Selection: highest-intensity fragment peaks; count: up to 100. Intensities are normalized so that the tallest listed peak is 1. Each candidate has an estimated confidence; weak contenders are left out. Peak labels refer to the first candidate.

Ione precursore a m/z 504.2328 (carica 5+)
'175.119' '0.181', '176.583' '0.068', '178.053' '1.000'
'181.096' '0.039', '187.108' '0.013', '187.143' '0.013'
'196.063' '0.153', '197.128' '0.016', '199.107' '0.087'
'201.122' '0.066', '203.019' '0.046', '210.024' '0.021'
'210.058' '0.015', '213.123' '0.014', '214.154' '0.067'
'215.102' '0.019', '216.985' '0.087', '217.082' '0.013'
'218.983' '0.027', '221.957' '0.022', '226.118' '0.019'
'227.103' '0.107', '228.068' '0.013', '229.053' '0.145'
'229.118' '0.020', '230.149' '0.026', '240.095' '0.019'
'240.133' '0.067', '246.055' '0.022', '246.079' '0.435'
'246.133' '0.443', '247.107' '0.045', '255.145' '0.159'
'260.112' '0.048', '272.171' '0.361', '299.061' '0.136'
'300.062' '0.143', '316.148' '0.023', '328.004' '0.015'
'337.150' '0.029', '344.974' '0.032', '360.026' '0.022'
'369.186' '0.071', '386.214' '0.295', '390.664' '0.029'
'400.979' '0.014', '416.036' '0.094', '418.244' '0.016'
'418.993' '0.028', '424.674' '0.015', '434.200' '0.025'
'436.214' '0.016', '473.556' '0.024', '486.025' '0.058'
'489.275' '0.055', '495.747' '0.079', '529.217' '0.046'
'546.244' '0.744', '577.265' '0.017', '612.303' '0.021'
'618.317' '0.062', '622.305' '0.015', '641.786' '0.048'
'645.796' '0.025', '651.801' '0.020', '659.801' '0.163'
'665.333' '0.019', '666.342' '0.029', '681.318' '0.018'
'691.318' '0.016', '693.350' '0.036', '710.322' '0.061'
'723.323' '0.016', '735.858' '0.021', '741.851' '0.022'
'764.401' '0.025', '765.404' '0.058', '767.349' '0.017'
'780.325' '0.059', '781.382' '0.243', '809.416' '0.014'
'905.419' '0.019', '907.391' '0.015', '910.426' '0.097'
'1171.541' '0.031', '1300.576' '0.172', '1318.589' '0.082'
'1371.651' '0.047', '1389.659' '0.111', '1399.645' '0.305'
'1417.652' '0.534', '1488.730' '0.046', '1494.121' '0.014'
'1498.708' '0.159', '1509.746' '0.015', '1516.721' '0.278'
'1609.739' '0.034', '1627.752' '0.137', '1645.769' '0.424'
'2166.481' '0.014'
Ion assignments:
y1 +R: 175.12
y2 +P: 272.17
y3 +N: 386.21
y4 +C(cam): 546.24
b11: 1318.59
b11(2+): 659.80
b12 +V: 1417.65
b13 +V: 1516.72
b14 +E: 1645.77
y2-NH3: 255.15
y3-NH3: 369.19
y4-NH3: 529.22
b2-H2O: 240.13
b10-H2O: 1171.54
b11-H2O: 1300.58
b12-H2O: 1399.65
b13-H2O: 1498.71
b14-H2O: 1627.75
a2: 230.15
a12: 1389.66
a13: 1488.73
EV-CO internal: 201.12
SE internal: 217.08
EV internal: 229.12
SEV internal: 316.15
ID: EKTKEEYGHSEVVEYYC(cam)NPR
P(correct): 0.90
Modified residues: carbamidomethylation on C17
Chemical formula: C109H161N29O38S
Calculated mass: 2516.1278 Da
Error: -0.1 ppm
Matched intensity: 48%
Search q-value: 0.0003
Source protein: Complement factor H (CFH, P08603)
Position in protein: 643-662
Organism: Homo sapiens
Neutral mass: 2516.128 Da
Stretches of unproven order: E1-E11

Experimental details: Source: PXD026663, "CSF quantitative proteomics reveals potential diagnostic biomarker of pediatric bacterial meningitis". The sample derives from Homo sapiens. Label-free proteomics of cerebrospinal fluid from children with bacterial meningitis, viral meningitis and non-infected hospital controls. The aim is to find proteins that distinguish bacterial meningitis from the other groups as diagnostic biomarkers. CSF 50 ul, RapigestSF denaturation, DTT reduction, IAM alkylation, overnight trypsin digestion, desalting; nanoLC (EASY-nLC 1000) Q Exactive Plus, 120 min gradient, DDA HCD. Experimental condition: material: cerebrospinal fluid. For digestion, trypsin was used. The peak lists were processed by MaxQuant, which moves fragments of known charge to their 1+ m/z.